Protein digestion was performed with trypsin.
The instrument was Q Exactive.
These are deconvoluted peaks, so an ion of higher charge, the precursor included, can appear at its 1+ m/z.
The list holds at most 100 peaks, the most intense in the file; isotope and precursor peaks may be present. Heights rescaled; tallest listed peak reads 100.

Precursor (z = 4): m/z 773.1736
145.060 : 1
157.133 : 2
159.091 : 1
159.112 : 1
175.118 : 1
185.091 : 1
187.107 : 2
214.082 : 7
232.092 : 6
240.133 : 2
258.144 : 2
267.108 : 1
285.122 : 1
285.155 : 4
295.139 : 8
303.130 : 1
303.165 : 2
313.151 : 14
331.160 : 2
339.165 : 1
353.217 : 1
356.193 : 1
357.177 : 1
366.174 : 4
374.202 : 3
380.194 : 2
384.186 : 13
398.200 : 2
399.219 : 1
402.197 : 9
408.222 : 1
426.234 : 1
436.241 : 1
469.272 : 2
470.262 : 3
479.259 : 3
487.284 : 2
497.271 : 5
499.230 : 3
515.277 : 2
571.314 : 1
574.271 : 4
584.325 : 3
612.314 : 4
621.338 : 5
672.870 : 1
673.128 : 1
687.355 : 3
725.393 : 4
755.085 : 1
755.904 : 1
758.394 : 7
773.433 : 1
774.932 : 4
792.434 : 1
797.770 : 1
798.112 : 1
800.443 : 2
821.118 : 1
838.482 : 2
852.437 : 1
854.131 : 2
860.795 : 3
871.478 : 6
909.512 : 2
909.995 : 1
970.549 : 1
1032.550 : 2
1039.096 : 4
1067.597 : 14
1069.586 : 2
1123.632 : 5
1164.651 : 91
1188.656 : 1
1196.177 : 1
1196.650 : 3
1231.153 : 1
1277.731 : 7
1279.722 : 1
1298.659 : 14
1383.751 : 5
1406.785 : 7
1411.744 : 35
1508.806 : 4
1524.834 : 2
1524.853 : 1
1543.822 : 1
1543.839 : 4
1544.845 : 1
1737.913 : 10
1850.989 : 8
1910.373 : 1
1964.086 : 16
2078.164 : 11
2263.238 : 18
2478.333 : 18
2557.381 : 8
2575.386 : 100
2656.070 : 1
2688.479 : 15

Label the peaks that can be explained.
175.118 is y1, 621.338 is y5, 758.394 is y6, 871.478 is y7, 436.241 is y7^2+, 970.549 is y8, 1067.597 is y9, 1164.651 is y10, 1277.731 is y11, 1406.785 is y12, 1543.839 is y13, 1737.913 is y15, 1850.989 is y16, 1964.086 is y17, 1039.096 is y18^2+, 2263.238 is y19, 755.085 is y19^3+, 797.770 is y20^3+, 2478.333 is y21, 2575.386 is y22, 2688.479 is y23, 145.060 is b2, 232.092 is b3, 331.160 is b4, 402.197 is b5, 515.277 is b6, 1231.153 is y21-17^2+, 2557.381 is y22-18, 214.082 is b3-18, 313.151 is b4-18, 384.186 is b5-18, 497.271 is b6-18, 303.165 is a4, 374.202 is a5, 487.284 is a6, 159.112 is int SV-28, 185.091 is int PS, 187.107 is int SV, 240.133 is int SVA-18, 258.144 is int SVA, 267.108 is int HE, 380.194 is int HEL, 426.234 is int LPSQ, 499.230 is int PSQW, 612.314 is int PSQWL, 725.393 is int PSQWLL, 159.091 is immonium W, 1544.845 is y13 isotope

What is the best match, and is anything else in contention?
SGSVALPSQWLLIGHHELPPVLHTTMLR (99%)

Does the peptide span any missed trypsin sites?
None.

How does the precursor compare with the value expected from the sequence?
The deviation from the calculated m/z of 773.1734 is +0.3 ppm.